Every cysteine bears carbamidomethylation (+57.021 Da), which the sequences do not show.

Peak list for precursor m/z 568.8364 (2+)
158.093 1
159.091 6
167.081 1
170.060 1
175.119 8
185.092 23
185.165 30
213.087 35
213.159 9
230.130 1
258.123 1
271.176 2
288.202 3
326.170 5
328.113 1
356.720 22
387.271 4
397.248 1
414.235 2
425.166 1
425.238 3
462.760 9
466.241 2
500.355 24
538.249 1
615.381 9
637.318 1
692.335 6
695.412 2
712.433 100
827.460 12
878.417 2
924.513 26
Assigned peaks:
175.119  y1
288.202  y2
387.271  y3
500.355  y4
615.381  y5
712.433  y6
356.720  y6^2+
827.460  y7
414.235  y7^2+
924.513  y8
462.760  y8^2+
213.159  b2
425.238  b4
637.318  b6
158.093  y1-NH3
271.176  y2-NH3
695.412  y6-NH3
185.165  a2
185.092  internal-PD-CO
213.087  internal-PD
326.170  internal-LPD
328.113  internal-DPD
425.166  internal-PDPD
538.249  internal-PDPDL
Candidates, best first:
1. VLPDPDLVIR: 99%
PTMs: none
Chemical formula: C52H89N13O15
Theoretical neutral mass: 1135.6601 Da
Bond coverage: 8 of 9
Protein's organism: Ruegeria pomeroyi
Measured neutral mass: 1135.658 Da

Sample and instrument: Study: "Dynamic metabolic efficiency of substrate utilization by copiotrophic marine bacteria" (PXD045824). Organisms in this study: Alteromonas macleodii and Ruegeria pomeroyi DSS-3. Conditions of this sample: strain: DSS-3; material: cells; medium: acetate. Proteins were proteolysed with trypsin. MS used: Orbitrap Fusion.